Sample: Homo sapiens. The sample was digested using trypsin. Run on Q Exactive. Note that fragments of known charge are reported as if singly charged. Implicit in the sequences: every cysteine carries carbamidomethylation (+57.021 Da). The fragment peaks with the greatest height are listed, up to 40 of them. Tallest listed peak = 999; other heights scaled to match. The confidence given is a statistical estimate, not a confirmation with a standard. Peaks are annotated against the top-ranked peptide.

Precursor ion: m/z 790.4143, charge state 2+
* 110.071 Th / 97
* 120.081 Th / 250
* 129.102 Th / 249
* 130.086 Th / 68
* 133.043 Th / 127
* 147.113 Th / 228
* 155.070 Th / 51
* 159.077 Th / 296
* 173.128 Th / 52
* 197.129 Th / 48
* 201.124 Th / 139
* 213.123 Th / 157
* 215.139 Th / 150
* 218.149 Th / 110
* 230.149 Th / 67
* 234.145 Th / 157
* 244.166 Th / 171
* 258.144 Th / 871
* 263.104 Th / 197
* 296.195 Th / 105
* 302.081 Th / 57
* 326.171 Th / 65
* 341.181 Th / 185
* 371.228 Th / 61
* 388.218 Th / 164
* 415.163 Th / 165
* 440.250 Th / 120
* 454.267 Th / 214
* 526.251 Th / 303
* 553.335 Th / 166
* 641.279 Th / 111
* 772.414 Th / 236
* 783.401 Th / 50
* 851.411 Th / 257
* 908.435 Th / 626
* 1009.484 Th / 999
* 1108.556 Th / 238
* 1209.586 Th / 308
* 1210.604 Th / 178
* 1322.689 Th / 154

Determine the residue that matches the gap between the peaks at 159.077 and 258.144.
The observed gap, 99.067, agrees with the residue mass of valine (V), 99.068.

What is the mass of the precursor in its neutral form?
Take the m/z, subtract 1.00728, multiply what remains by 2, and you get 1578.814 Da.

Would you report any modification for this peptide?
No, none to report.

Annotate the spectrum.
y1-H2O (129.102); y1-NH3 (130.086); y1 (147.113); b2 (159.077); int TV-CO (173.128); int LT-H2O (197.129); int TV (201.124); int LT (215.139); a3 (230.149); y2 (234.145); b3 (258.144); int PLD (326.171); b4 (371.228); b5-H2O (454.267); y4 (526.251); b6-H2O (553.335); y5 (641.279); y7 (851.411); y8 (908.435); y9 (1009.484); y10 (1108.556); y12 (1322.689)

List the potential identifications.
TGVLTVTGPLDYESK
Reliability: 0.99

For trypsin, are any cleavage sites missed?
Zero.

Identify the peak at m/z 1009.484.
m/z 1009.484 is due to y9, that is, the last 9 residues (TGPLDYESK), charge 1+.

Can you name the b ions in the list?
b2, b3 and b4.

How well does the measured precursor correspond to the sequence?
Error 0.0 ppm vs. calculated m/z 790.4143.